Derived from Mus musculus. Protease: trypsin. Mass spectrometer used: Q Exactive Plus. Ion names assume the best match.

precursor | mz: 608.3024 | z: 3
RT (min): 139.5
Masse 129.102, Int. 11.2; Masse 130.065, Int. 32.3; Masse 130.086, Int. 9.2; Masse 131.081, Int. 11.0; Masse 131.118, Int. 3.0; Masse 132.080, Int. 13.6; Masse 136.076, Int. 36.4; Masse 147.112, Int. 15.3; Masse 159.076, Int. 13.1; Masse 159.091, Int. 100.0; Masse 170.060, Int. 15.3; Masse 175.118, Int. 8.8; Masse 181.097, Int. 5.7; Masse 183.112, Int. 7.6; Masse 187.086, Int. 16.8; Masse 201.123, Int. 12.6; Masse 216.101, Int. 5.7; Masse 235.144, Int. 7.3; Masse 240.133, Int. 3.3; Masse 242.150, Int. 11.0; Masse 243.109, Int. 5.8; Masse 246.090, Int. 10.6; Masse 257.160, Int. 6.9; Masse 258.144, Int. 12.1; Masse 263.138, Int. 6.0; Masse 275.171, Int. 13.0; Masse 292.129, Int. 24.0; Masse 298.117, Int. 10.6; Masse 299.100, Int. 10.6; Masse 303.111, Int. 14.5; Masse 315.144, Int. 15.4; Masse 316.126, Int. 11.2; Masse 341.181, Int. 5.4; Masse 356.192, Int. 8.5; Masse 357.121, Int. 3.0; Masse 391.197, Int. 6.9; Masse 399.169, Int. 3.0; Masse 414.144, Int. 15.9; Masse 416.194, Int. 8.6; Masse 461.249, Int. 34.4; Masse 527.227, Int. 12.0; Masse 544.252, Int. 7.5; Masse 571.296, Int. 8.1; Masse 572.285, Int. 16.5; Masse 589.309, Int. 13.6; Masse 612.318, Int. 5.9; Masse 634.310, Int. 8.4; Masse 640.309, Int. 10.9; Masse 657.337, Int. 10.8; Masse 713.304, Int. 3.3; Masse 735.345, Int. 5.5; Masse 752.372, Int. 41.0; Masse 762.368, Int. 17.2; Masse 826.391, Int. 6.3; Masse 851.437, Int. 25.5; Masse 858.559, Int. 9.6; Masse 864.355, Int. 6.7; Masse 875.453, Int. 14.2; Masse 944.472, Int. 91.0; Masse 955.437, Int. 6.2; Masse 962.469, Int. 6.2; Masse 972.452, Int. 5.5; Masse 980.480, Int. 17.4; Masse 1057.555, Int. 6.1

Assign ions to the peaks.
y1 at 147.112 | y2 at 275.171 | y3 at 461.249 | y4 at 589.309 | y5 at 752.372 | y6 at 851.437 | y7 at 980.480 | b2 at 242.150 | b3 at 356.192 | b5 at 544.252 | b6 at 657.337 | b8 at 972.452 | y1-H2O at 129.102 | y1-NH3 at 130.086 | y2-H2O at 257.160 | y2-NH3 at 258.144 | y4-H2O at 571.296 | y4-NH3 at 572.285 | y5-NH3 at 735.345 | y7-H2O at 962.469 | b5-NH3 at 527.227 | b6-NH3 at 640.309 | b7-NH3 at 826.391 | b8-NH3 at 955.437 | int VY-CO at 235.144 | int QN at 243.109 | int NM at 246.090 | int VY at 263.138 | int YQ at 292.129 | int WE-H2O at 298.117 | int NMG at 303.111 | int QW at 315.144 | int WE at 316.126 | int VYQ at 391.197 | int NMGL at 416.194 | immonium Y at 136.076 | immonium W at 159.091

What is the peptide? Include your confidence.
IQNMGLWEVYQWQK
How sure: high, 99%
Competing matches: none close

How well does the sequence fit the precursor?
With a calculated m/z of 608.3030, the error comes to -1.0 ppm.

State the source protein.
Protein mono-ADP-ribosyltransferase PARP12 (Parp12, Q8BZ20), residues 542 to 555.

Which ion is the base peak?
The signal at m/z 159.091 corresponds to immonium W, namely the immonium ion of tryptophan.

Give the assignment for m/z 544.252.
You are looking at b5 at m/z 544.252, which corresponds to the first 5 residues (IQNMG), charge 1+.